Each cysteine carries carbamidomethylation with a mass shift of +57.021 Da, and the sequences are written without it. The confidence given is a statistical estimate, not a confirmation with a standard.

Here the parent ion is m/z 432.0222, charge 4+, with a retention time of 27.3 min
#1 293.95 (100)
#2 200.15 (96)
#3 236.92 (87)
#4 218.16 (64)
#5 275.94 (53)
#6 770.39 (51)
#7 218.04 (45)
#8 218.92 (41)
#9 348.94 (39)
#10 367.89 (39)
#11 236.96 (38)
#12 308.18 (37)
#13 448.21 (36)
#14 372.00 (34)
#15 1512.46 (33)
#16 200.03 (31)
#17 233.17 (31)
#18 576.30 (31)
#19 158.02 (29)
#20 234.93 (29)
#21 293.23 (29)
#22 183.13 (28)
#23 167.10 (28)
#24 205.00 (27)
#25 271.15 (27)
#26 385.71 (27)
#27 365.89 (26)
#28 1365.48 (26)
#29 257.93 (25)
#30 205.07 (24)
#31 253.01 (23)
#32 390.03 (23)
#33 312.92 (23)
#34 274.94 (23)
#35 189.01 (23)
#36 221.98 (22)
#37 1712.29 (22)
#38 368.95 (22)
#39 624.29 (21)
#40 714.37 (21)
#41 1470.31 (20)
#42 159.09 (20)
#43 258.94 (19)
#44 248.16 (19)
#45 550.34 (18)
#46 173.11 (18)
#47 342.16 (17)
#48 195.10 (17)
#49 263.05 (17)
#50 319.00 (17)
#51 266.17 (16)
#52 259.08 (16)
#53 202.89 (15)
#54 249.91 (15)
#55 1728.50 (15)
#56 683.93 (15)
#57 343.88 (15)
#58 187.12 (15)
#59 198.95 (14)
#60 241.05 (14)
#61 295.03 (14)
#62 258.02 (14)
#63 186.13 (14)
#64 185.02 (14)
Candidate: no peptide assigned

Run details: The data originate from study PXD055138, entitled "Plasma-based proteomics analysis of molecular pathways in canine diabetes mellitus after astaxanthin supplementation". The sample originates from Canis lupus familiaris. Recorded for this sample: material: blood plasma (pooled within group); health: diabetes mellitus; time: day 0; method: nano-LC C18, positive mode, Q-TOF compact, label-free. Digestion: trypsin.